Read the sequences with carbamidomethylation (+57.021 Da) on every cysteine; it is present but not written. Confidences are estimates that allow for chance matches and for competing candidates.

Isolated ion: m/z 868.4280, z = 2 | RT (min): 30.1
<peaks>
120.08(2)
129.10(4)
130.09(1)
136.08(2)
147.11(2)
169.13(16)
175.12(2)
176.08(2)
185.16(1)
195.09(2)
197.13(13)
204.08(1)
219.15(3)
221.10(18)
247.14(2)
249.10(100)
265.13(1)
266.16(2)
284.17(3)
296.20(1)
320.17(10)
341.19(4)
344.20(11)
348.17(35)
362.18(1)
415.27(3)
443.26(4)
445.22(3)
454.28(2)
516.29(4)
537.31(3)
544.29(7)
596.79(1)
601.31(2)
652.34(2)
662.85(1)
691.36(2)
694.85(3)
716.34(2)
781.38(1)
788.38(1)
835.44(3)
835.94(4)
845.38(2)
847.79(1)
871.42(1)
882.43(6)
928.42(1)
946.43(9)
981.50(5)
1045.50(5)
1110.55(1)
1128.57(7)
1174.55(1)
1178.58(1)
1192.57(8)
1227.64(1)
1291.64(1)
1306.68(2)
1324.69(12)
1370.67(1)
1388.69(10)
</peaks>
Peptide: (-17.03)-QHVPVFVTEDM(+15.99)IGHK
Conf.: very high
Other candidates: -
PTMs: cyclisation to pyroglutamate on the N-terminus and oxidation on M11 | Chemical formula: C78H118N20O23S | Error: +0.9 ppm | Organism: Aliivibrio salmonicida
Identified fragments:
immonium F 120.08
y1-H2O 129.10
y1-NH3 130.09
y1 147.11
int. VP-CO 169.13
int. GH 195.09
int. VP 197.13
int. VF-CO 219.15
a2 221.10
int. VF 247.14
b2 249.10
y2-H2O 266.16
y2 284.17
int. VPV 296.20
a3 320.17
y3 341.19
int. PVF 344.20
b3 348.17
int. VPVF 443.26
b4 445.22
y4 454.28
a5 516.29
y5-CH4SO 537.31
b5 544.29
y10++ 596.79
y5 601.31
y6-CH4SO 652.34
y12-CH4SO++ 662.85
b6 691.36
y12++ 694.85
y6 716.34
y7-CH4SO 781.38
y7 845.38
y8-CH4SO 882.43
y8-H2O 928.42
y8 946.43
y9-CH4SO 981.50
y9 1045.50
y10-CH4SO 1128.57
y10-H2O 1174.55
y10 1192.57
y11-CH4SO 1227.64
y11 1291.64
y12-CH4SO 1324.69
y12-H2O 1370.67
y12 1388.69

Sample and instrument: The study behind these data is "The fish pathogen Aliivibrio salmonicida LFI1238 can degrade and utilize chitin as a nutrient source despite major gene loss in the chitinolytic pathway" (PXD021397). The sample was obtained from Aliivibrio salmonicida LFI1238. Recorded for this sample: strain: LFI1238; medium: minimal medium with 1% beta-chitin as sole carbon source; time: mid-exponential phase. Digestion of the proteins employed trypsin. Spectra were recorded on Q Exactive using HCD fragmentation.